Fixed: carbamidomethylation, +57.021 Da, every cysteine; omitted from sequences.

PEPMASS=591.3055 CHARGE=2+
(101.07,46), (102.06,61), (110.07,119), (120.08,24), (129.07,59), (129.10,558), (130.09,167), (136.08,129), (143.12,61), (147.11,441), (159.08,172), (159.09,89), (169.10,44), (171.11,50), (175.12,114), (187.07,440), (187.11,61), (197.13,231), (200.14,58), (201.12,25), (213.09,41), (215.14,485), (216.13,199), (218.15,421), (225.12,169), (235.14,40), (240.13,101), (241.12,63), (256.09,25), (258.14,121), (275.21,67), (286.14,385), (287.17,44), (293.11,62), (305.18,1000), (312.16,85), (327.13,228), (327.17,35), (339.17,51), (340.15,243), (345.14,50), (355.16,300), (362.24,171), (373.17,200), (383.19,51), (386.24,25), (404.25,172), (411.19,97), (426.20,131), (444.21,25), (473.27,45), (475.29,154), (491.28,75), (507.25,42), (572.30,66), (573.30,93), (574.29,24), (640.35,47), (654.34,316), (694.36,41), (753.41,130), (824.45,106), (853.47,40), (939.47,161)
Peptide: ELDAVYESKK (confidence 0.99)
Modified residues: none
Elemental formula: C52H84N12O19
Theoretical neutral mass: 1180.5976 Da
Mass error: -0.9 ppm
Share of listed intensity explained: 41%
Protein: 60S ribosomal protein L4-A (NCU03757, Q1K7B7)
Location: 262-271
Organism: Neurospora crassa
Residues whose order the peaks leave open: E1-L2
Fragment ions: 147.11 [y1], 275.21 [y2], 362.24 [y3], 491.28 [y4], 654.34 [y5], 753.41 [y6], 824.45 [y7], 939.47 [y8], 129.10 [y1-H2O], 130.09 [y1-NH3], 473.27 [y4-H2O], 225.12 [b2-H2O], 340.15 [b3-H2O], 411.19 [b4-H2O], 102.06 [a1], 215.14 [a2], 286.14 [internal DAV], 136.08 [Imm-Y]

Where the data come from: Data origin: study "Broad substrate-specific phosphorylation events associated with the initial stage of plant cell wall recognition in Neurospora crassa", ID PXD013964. Derived from Neurospora crassa. The digest was prepared with trypsin. Recorded on Q Exactive.